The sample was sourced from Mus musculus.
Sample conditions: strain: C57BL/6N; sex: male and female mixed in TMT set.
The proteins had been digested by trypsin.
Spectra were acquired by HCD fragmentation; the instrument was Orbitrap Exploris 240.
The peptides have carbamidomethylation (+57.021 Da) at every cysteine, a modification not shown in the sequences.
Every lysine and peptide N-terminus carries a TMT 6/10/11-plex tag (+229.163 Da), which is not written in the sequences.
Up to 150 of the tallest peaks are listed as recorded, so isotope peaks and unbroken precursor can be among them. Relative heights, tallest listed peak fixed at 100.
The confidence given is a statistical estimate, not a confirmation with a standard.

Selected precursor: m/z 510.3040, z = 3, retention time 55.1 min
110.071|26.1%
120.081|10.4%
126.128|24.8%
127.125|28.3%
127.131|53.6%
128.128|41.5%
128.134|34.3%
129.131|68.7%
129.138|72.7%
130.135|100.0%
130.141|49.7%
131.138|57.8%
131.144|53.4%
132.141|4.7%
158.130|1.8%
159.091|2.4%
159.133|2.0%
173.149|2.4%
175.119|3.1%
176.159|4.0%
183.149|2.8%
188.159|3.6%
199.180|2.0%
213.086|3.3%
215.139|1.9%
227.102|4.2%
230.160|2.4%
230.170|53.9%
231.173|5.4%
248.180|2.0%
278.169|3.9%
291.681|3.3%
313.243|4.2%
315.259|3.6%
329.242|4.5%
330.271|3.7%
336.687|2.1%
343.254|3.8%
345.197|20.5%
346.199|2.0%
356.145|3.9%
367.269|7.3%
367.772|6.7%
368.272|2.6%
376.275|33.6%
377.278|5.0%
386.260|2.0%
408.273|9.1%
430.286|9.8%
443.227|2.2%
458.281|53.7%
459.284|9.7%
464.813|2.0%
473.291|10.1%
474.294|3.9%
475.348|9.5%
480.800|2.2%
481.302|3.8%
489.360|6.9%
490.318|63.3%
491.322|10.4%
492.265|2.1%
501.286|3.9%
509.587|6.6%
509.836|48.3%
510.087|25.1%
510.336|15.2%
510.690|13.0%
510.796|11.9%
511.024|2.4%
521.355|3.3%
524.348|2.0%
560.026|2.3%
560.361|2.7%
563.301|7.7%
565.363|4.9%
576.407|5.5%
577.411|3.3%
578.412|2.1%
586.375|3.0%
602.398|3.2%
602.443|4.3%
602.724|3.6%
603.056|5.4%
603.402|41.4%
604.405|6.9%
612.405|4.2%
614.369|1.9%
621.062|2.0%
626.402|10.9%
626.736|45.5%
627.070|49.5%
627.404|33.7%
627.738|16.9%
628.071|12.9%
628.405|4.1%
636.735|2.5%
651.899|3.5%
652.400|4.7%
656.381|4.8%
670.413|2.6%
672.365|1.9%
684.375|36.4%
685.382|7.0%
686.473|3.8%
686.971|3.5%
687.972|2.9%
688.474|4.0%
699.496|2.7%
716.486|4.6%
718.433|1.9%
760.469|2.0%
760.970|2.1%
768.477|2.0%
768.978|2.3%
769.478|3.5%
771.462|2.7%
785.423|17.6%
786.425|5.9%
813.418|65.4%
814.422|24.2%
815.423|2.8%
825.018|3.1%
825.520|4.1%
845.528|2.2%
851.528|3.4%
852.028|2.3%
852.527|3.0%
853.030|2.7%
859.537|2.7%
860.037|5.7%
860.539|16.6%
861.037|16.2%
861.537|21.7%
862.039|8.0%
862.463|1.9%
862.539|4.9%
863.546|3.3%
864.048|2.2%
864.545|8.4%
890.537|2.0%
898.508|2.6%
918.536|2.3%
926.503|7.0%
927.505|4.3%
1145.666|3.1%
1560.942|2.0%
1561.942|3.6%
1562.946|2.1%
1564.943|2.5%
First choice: DIPEEILNK (prob. 99%)
Mods: only the fixed ones | Chemical formula: C63[13C]8H119N13[15N]2O21 | Calculated monoisotopic mass: 1527.8914 Da | Bond coverage: 7 of 8 | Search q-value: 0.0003 | From protein: Sulfotransferase 1 family member D1 (Sult1d1, Q3UZZ6) | Location: 214-222 | Residues whose order the peaks leave open: P3-E4
Ions assigned: 126.128 (reporter ion) | 127.125 (reporter ion) | 127.131 (reporter ion) | 128.128 (reporter ion) | 128.134 (reporter ion) | 129.131 (reporter ion) | 129.138 (reporter ion) | 130.135 (reporter ion) | 130.141 (reporter ion) | 131.138 (reporter ion) | 131.144 (reporter ion) | 132.141 (reporter ion isotope) | 227.102 (internal PE) | 230.170 (intact tag) | 231.173 (intact tag isotope) | 345.197 (b1) | 346.199 (b1 isotope) | 356.145 (internal PEE) | 376.275 (y1) | 377.278 (y1 isotope) | 430.286 (a2) | 458.281 (b2) | 459.284 (b2 isotope) | 473.291 (y2-17) | 474.294 (y2-17 isotope) | 490.318 (y2) | 491.322 (y2 isotope) | 586.375 (y3-17) | 603.402 (y3) | 604.405 (y3 isotope) | 656.381 (a4) | 684.375 (b4) | 685.382 (b4 isotope) | 716.486 (y4) | 785.423 (a5) | 786.425 (a5 isotope) | 813.418 (b5) | 814.422 (b5 isotope) | 815.423 (b5 2nd isotope) | 845.528 (y5) | 898.508 (a6) | 926.503 (b6) | 927.505 (b6 isotope)